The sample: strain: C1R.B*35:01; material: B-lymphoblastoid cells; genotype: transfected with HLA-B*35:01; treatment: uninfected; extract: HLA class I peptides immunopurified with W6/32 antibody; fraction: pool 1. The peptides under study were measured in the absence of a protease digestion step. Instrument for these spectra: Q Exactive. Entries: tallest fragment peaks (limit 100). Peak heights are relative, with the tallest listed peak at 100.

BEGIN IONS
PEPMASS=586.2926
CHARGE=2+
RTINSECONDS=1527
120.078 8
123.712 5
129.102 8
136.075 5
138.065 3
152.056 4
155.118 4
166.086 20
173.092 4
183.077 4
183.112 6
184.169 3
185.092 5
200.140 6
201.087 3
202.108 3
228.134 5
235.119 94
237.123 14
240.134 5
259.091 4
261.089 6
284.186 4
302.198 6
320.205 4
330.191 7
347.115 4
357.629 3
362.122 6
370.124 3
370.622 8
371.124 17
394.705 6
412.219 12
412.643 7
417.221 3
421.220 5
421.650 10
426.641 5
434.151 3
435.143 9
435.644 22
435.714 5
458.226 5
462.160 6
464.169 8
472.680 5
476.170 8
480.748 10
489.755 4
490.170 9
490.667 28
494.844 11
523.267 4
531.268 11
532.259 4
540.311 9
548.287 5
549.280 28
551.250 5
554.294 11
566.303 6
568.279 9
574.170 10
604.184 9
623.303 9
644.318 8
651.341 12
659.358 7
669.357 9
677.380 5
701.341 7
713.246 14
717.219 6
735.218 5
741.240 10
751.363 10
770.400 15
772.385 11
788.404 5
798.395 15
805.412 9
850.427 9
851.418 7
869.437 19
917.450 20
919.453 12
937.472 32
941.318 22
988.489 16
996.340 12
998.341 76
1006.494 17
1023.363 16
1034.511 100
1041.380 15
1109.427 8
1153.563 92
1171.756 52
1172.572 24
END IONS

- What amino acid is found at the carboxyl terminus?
  F, that is, phenylalanine.

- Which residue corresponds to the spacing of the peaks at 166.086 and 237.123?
  The gap equals 71.037 and corresponds to alanine (A), which has a residue mass of 71.037.

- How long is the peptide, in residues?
  Its length is 10 residues.

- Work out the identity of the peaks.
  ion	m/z
y1 +F	166.086
y2 +A	237.123
y5 +KEE	623.303
y6 +Q	751.363
y7 +V	850.427
y8 +S	937.472
y9 +P	1034.511
b2 +HP	235.119
b4 +SV	421.220
b5 +Q	549.280
b6 +K	677.380
b9 +EEA	1006.494
y8-H2O	919.453
b5-H2O	531.268
b5-NH3	532.259
b6-H2O	659.358
b7-H2O	788.404
b7-H2O++	394.705
b8-H2O	917.450
b9-H2O	988.489
int PSVQ	412.219
int KEEA	458.226
int PSVQK	540.311
int PSVQKE	669.357
Imm-F	120.078

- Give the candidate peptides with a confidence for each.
  HPSVQKEEAF (confidence 99%)

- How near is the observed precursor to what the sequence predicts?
  Calculation gives m/z 586.2907, hence an error of +3.2 ppm.

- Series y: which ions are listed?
  y1, y2, y5, y6, y7, y8 and y9.

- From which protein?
  Alpha-protein kinase 1 (ALPK1, Q96QP1), residues 735 to 744.